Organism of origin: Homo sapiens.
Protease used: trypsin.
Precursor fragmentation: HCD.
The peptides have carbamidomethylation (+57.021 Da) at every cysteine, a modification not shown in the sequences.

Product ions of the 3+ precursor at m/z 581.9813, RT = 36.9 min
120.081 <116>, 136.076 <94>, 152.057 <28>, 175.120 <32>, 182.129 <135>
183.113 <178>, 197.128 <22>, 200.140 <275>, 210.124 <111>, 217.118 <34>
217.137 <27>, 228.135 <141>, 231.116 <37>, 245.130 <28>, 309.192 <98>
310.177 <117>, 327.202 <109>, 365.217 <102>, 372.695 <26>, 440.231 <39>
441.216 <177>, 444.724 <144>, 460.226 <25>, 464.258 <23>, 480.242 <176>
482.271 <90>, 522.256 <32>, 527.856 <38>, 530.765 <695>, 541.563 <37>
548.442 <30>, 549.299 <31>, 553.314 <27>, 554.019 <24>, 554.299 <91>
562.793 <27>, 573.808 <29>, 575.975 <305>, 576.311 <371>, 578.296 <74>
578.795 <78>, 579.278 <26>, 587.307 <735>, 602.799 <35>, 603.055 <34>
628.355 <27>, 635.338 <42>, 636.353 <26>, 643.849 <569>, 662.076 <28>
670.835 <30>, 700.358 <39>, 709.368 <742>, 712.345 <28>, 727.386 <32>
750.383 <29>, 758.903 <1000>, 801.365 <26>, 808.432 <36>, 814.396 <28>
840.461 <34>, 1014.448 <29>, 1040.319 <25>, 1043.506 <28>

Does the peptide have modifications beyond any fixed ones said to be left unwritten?
Modified: yes (methylation on R13).

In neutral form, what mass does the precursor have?
1742.922 Da, obtained as 3 × (m/z − 1.00728).

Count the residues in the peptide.
A total of 19 residues.

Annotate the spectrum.
y1 +R = 175.120 | y6 = 460.226 | y9²⁺ +GGR[+14.0157] = 372.695 | y11²⁺ +GS = 444.724 | y12²⁺ +A = 480.242 | y13²⁺ +T = 530.765 | y14²⁺ +L = 587.307 | y15²⁺ +L = 643.849 | y16²⁺ +M = 709.368 | y17²⁺ +V = 758.903 | y18²⁺ +V = 808.432 | b2 +QV = 228.135 | b3 +V = 327.202 | y10-NH3 = 814.396 | y13-NH3 = 1043.506 | y13-NH3²⁺ = 522.256 | y14-H2O²⁺ = 578.296 | y14-NH3²⁺ = 578.795 | y15-NH3²⁺ = 635.338 | y16-H2O²⁺ = 700.358 | y17-NH3²⁺ = 750.383 | b2-H2O = 210.124 | b3-H2O = 309.192 | b3-NH3 = 310.177 | b4-H2O = 440.231 | b4-NH3 = 441.216 | b5-H2O = 553.314 | b5-NH3 = 554.299 | a2 = 200.140 | parent-H2O³⁺ = 575.975 | parent-NH3³⁺ = 576.311 | int(ML-CO) = 217.137 | int(VM) = 231.116 | int(ML) = 245.130

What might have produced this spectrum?
QVVMLLTAGSGGR[+14.0157]GGGGGR
Est. probability: 99%
Close rivals: -

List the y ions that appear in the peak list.
y1, y6, y9, y11, y12, y13, y14, y15, y16, y17 and y18.

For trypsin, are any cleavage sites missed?
Missed cleavages: none.

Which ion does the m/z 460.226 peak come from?
The signal at m/z 460.226 is annotated y6: the last 6 residues (GGGGGR), charge 1+.